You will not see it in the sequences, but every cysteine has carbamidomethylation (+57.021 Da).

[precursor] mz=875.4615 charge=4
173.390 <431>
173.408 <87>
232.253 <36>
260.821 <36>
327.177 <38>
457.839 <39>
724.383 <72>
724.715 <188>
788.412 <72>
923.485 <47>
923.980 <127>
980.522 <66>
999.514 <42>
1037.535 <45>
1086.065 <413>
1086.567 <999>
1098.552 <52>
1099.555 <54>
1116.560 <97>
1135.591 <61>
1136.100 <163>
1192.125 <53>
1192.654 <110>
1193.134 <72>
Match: GLSIADEVTMVIVPDLVTAATRPDGTIDLAMWK (confidence 60%); else anything else (confidence 40%)
Neutral mass: 3497.817 Da
Ions assigned:
y20++ isotope: 1086.567
y20++: 1086.065
y21++ isotope: 1136.100
b11+: 1116.560
y20+++: 724.383
y21++: 1135.591
b11-H2O+ isotope: 1099.555
y22++: 1192.125
b11-H2O+: 1098.552
y17++: 923.485
y19++: 1037.535

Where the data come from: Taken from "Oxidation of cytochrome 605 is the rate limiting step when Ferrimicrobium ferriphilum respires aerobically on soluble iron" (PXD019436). This sample is of Ferrimicrobium acidiphilum DSM 19497 origin. Sample conditions: run type: fraction series; strain: DSM 19497; material: cells; fraction: basic reverse phase fraction 04. Proteolytic enzyme: trypsin. The peptide ions were fragmented by HCD; the mass spectrometer was Orbitrap Fusion.